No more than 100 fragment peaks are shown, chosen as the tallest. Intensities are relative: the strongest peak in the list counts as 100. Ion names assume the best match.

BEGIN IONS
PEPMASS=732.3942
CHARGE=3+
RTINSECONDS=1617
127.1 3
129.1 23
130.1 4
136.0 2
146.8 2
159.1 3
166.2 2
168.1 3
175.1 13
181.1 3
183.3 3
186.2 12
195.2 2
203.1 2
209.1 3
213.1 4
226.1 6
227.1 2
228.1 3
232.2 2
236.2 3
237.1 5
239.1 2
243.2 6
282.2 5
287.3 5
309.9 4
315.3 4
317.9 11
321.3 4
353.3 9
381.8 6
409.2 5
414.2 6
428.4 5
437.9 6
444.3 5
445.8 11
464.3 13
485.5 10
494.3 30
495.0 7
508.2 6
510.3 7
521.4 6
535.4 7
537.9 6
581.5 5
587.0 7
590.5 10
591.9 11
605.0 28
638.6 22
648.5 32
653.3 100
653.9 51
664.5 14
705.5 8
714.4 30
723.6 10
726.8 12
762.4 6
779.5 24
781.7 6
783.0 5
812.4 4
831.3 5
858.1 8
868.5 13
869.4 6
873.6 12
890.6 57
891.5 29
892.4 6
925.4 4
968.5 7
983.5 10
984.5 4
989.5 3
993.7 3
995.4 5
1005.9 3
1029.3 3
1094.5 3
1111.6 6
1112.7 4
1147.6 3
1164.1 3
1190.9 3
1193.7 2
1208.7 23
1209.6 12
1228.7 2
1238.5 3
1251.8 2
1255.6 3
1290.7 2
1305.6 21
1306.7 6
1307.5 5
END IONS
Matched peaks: 175.1 = y1 +R, 510.3 = y4 +ATY, 868.5 = y8, 983.5 = y9 +D, 1111.6 = y10 +Q, 1208.7 = y11 +P, 605.0 = y11(2+), 1305.6 = y12 +P, 653.3 = y12(2+), 464.3 = b4, 317.9 = b6(2+) +VA, 705.5 = b7 +A, 353.3 = b7(2+), 381.8 = b8(2+) +G, 890.6 = b9 +K, 445.8 = b9(2+), 494.3 = b10(2+) +P, 664.5 = b13(2+) +PQD, 873.6 = b9-17, 485.5 = b10-18(2+), 129.1 = a1, 136.0 = Y immonium, 869.4 = y8 isotope, 891.5 = b9 isotope, 1112.7 = y10 isotope, 1209.6 = y11 isotope, 1306.7 = y12 isotope
Shortlist:
* RAVHVAAGKPPQDSSLAATYR (prob. 99%)
Modifications: none; Molecular formula: C95H155N31O29; Calculated monoisotopic mass: 2194.1607 Da; Error: +0.0 ppm; Explained intensity: 51%; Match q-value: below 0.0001; Protein: Phosphoenolpyruvate carboxylase (ppc, A0QWX4); Order not shown by the fragments: R1-H4, V5-A6, S14-A17, A18-Y20

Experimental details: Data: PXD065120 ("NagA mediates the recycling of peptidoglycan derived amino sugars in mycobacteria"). The sample is from Mycolicibacterium smegmatis. Experimental condition: material: whole cells; medium: Middlebrook 7H9; time: mid-exponential phase (OD600 0.8); genotype: wild type. Protein digestion was performed with trypsin. Recorded on Orbitrap Fusion. Fragments were measured at unit resolution, so match them within 0.5 m/z.